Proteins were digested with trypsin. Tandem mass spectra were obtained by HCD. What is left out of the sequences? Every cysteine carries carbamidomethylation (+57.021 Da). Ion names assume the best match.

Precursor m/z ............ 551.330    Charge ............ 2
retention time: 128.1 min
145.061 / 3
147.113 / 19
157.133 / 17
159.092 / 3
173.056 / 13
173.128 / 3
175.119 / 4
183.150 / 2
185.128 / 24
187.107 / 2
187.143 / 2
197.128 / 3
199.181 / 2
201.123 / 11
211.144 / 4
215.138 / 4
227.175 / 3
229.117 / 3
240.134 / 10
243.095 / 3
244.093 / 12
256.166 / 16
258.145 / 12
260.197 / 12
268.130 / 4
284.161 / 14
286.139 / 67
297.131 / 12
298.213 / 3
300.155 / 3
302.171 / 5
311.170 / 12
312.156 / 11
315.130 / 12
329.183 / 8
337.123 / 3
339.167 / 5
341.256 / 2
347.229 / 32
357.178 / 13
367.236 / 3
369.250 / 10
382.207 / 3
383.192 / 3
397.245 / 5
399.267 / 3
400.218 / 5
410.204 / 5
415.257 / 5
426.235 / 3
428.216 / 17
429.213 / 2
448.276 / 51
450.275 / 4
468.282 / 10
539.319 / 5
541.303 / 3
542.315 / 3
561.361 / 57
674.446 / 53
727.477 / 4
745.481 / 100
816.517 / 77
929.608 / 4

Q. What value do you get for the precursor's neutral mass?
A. Neutral mass: 1100.645 Da; formula: (m/z − 1.00728) × 2.

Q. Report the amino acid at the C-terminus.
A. It is lysine (K).

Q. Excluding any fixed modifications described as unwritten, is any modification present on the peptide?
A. Nope.

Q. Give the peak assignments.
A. a2 145.061; y1 147.113; internal LA-CO 157.133; b2 173.056; internal SL-CO 173.128; internal LA 185.128; internal LT-CO 187.143; internal LT-H2O 197.128; internal IL-CO 199.181; internal SL 201.123; internal LT 215.138; internal IL 227.175; internal DL 229.117; internal LAA 256.166; a3 258.145; y2 260.197; b3-H2O 268.130; internal LTS-H2O 284.161; b3 286.139; internal AIL 298.213; internal DLA 300.155; internal LTS 302.171; a4 329.183; b4-H2O 339.167; y3 347.229; b4 357.178; internal LAAI 369.250; a5 400.218; b5-H2O 410.204; internal ILTS 415.257; b5 428.216; y4 448.276; b6 541.303; y5 561.361; y6 674.446; y7-H2O 727.477; y7 745.481; y8 816.517; y9 929.608

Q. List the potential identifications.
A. GDLAAILTSLK (very high)

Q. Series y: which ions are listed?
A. y1, y2, y3, y4, y5, y6, y7, y8 and y9.

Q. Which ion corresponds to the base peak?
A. Assignment for m/z 745.481: y7, i.e. the last 7 residues (AILTSLK), charge 1+.